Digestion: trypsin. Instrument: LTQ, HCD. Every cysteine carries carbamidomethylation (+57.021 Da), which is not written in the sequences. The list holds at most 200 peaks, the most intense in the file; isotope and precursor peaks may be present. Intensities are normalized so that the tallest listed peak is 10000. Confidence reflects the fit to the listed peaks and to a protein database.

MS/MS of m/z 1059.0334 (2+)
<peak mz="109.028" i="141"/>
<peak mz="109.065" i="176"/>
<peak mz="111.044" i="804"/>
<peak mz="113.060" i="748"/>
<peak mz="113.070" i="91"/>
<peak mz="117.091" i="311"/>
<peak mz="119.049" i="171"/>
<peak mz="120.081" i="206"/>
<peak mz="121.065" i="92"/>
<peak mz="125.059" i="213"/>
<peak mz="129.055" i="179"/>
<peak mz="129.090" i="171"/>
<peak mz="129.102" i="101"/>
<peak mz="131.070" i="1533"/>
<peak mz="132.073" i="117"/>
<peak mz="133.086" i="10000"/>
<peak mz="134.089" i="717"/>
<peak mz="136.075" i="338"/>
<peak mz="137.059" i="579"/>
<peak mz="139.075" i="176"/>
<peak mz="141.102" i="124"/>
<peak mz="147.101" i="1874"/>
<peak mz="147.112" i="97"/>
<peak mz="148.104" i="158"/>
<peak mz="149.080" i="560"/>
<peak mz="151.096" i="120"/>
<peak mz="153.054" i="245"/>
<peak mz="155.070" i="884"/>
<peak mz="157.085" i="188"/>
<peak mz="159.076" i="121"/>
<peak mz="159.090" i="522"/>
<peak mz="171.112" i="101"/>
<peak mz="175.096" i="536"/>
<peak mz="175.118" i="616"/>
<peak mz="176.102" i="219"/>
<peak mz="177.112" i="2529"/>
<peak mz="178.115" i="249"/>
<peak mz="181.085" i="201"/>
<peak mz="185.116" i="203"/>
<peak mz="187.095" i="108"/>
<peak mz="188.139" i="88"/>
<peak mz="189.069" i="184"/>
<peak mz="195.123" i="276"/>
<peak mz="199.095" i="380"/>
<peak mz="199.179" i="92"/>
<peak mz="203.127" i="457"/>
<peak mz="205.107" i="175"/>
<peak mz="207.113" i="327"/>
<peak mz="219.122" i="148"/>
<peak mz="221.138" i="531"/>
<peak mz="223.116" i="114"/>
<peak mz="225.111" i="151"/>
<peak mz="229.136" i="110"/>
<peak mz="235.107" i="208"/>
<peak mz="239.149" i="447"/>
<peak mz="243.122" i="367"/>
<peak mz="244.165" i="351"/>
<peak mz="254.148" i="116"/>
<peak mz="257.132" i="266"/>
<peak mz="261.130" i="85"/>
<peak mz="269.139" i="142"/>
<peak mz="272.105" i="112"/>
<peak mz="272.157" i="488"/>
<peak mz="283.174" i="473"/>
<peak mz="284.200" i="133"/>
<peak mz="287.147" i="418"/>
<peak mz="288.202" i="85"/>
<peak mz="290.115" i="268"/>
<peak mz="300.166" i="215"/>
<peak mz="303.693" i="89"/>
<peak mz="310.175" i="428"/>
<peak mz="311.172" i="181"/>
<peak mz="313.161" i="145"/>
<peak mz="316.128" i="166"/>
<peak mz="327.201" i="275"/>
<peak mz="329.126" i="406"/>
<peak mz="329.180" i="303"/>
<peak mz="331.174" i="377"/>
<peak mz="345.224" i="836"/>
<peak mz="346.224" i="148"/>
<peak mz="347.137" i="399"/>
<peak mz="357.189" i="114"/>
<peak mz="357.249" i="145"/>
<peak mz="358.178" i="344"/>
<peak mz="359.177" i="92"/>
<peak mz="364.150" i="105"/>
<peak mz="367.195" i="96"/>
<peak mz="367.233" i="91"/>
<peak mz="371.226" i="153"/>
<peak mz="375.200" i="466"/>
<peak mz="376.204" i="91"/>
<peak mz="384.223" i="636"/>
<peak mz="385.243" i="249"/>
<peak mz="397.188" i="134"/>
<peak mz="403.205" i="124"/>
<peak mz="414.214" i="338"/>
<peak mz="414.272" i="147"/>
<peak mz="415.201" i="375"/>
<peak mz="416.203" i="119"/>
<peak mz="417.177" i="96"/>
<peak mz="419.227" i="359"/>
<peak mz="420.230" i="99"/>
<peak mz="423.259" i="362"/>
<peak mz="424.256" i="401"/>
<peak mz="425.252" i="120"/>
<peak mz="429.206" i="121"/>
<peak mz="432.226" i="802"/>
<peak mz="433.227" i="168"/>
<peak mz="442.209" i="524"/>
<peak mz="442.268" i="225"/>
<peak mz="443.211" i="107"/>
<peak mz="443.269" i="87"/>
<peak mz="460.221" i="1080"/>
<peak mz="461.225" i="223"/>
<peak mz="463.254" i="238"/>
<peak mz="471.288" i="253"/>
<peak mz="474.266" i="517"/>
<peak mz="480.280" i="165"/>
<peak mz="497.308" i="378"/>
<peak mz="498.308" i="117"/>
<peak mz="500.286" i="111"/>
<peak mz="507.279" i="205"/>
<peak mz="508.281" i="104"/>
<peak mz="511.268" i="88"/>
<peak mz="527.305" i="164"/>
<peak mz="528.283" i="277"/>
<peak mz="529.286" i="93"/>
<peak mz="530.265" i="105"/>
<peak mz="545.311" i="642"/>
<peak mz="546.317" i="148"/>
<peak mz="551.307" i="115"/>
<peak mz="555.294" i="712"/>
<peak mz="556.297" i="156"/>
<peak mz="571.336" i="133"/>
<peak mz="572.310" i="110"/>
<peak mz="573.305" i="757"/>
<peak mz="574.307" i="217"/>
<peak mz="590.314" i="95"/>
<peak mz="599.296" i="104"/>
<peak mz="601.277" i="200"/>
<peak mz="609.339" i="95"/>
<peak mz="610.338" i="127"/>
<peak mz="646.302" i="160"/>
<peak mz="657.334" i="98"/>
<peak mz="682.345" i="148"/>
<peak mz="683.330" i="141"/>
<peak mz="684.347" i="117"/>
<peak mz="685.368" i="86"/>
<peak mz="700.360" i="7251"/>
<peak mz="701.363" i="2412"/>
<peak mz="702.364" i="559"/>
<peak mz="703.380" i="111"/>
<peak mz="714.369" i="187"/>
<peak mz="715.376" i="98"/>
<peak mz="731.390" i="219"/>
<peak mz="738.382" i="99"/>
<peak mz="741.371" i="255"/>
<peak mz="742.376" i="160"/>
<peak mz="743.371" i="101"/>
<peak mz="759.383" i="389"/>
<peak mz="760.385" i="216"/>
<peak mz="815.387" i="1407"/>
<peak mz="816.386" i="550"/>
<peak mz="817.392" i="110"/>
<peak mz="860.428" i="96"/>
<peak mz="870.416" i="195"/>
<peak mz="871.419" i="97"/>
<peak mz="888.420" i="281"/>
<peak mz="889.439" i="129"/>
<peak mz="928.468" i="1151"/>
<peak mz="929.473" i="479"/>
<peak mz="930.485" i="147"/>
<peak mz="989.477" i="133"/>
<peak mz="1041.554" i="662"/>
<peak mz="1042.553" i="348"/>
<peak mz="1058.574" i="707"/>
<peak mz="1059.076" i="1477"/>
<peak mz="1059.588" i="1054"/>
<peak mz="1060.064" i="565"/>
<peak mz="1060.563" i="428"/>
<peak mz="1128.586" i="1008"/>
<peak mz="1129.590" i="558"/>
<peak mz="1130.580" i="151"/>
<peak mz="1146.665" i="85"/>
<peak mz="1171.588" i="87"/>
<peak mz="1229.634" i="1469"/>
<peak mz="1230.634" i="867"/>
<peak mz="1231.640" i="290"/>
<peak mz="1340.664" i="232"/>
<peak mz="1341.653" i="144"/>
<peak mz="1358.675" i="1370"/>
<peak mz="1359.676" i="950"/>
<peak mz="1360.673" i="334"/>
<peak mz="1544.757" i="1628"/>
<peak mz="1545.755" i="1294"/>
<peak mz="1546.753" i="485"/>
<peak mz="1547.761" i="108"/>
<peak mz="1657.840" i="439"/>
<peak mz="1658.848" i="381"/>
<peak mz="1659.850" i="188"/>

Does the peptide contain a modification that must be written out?
Negative.

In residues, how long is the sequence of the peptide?
It contains 19 residues.

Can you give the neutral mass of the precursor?
2116.052 Da. Working: subtract the proton mass 1.00728 from the m/z, then multiply by 2.

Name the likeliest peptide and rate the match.
GMTGLLWETSLLDPEEGIR (very high)

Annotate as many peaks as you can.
[(175.12, "y1"), (288.20, "y2"), (345.22, "y3"), (474.27, "y4"), (700.36, "y6"), (815.39, "y7"), (928.47, "y8"), (1041.55, "y9"), (1128.59, "y10"), (1229.63, "y11"), (1358.68, "y12"), (1544.76, "y13"), (1657.84, "y14"), (189.07, "b2"), (290.12, "b3"), (347.14, "b4"), (460.22, "b5"), (573.31, "b6"), (759.38, "b7"), (888.42, "b8"), (989.48, "b9"), (682.35, "y6-H2O"), (683.33, "y6-NH3"), (1340.66, "y12-H2O"), (272.11, "b3-H2O"), (329.13, "b4-H2O"), (442.21, "b5-H2O"), (555.29, "b6-H2O"), (741.37, "b7-H2O"), (870.42, "b8-H2O"), (1171.59, "b11-H2O"), (432.23, "a5"), (545.31, "a6"), (731.39, "a7"), (860.43, "a8"), (254.15, "internal TGL-H2O"), (272.16, "internal TGL"), (385.24, "internal TGLL"), (417.18, "internal WET"), (159.09, "W immonium"), (346.22, "y3 M+1"), (433.23, "a5 M+1"), (443.21, "b5-H2O M+1"), (461.23, "b5 M+1"), (546.32, "a6 M+1"), (556.30, "b6-H2O M+1"), (574.31, "b6 M+1"), (701.36, "y6 M+1"), (702.36, "y6 M+2"), (742.38, "b7-H2O M+1"), (760.39, "b7 M+1"), (816.39, "y7 M+1"), (817.39, "y7 M+2"), (871.42, "b8-H2O M+1"), (929.47, "y8 M+1"), (930.49, "y8 M+2"), (1042.55, "y9 M+1"), (1129.59, "y10 M+1"), (1230.63, "y11 M+1"), (1231.64, "y11 M+2"), (1359.68, "y12 M+1"), (1360.67, "y12 M+2"), (1545.76, "y13 M+1"), (1546.75, "y13 M+2"), (1547.76, "y13 M+3"), (1658.85, "y14 M+1"), (1659.85, "y14 M+2")]

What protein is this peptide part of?
Citrate synthase 4, mitochondrial (CSY4, P20115), residues 82 to 100; it is shared, with other genes numbering 2.

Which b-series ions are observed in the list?
b2, b3, b4, b5, b6, b7, b8 and b9.